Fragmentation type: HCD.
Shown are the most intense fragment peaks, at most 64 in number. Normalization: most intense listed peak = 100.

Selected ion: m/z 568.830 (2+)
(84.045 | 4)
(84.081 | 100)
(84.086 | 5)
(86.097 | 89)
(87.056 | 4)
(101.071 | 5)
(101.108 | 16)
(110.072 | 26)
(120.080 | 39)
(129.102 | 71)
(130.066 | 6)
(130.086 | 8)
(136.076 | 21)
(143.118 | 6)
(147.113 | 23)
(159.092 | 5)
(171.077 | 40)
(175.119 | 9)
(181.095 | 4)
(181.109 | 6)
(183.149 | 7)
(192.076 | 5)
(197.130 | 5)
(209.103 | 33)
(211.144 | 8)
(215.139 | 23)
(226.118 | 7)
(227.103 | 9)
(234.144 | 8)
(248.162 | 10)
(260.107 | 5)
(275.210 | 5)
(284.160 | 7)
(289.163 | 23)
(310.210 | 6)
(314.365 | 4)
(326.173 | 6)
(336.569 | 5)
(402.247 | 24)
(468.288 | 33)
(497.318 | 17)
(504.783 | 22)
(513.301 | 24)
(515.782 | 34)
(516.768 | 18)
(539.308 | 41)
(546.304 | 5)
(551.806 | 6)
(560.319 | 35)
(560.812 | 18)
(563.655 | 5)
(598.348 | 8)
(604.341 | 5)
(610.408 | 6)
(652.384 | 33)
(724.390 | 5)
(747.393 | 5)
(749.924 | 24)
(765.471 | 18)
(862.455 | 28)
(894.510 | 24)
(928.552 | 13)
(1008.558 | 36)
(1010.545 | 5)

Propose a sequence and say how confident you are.
* KNELLHLGGR (confidence 99%)

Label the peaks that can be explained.
Imm-K-NH3 = 84.081 | Imm-L/I = 86.097 | y5 = 539.308 | y9 = 1008.558 | precursor-NH3++ = 560.319 | y6 = 652.384 | Imm-H = 110.072 | y4 = 402.247 | y8 = 894.510 | y3 = 289.163 | y9++ = 504.783 | y7 = 765.471 | a1 = 101.108 | y1 = 175.119 | b5 = 598.348 | b2-NH3 = 226.118 | Imm-N = 87.056 | Imm-E-H2O = 84.045

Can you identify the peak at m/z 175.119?
The ion y1 gives the peak at m/z 175.119; it corresponds to the last residue (R), charge 1+.

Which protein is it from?
Superkiller complex protein 3 (SKIC3, Q6PGP7), residues 755 to 764.

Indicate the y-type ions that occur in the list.
y1, y3, y4, y5, y6, y7, y8 and y9.